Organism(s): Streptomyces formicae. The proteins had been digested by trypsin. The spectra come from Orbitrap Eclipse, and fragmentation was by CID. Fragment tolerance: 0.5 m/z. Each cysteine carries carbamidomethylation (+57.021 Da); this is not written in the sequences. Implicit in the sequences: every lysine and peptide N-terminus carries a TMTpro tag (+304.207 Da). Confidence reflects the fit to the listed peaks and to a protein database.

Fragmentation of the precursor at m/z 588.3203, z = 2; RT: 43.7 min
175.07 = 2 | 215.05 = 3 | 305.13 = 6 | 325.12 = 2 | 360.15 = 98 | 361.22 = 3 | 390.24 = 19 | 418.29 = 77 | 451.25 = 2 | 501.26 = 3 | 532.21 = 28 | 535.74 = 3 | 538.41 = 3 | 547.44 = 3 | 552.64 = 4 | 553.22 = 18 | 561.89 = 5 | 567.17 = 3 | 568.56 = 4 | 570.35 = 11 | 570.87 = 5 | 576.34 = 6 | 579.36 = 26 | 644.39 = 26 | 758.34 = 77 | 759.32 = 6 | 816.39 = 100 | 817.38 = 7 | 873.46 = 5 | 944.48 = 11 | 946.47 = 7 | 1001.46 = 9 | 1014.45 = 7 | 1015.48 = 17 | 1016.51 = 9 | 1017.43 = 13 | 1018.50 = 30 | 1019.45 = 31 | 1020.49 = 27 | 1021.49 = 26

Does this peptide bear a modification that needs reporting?
No reportable modification.

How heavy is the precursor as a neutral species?
From (m/z − 1.00728) × 2 we get 1174.626 Da.

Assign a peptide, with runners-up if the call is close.
LPEGDGAGR, very high, 99%

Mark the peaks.
- 175.07: y1
- 360.15: y4
- 532.21: y6
- 758.34: y8
- 418.29: b1
- 644.39: b3
- 816.39: b5
- 873.46: b6
- 944.48: b7
- 1001.46: b8
- 215.05: y2-NH3
- 390.24: a1
- 579.36: parent-H2O(2+)
- 361.22: y4 13C
- 759.32: y8 13C
- 817.38: b5 13C

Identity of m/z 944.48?
The peak at m/z 944.48 is b7: the first 7 residues (LPEGDGA), charge 1+.

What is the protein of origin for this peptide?
Signal transduction response regulator / Tetratricopeptide repeat-containing protein (KY5_3854c, A0A291QB55), residues 240 to 248.

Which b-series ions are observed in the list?
b1, b3, b5, b6, b7 and b8.

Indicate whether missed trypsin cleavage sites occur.
No site was missed.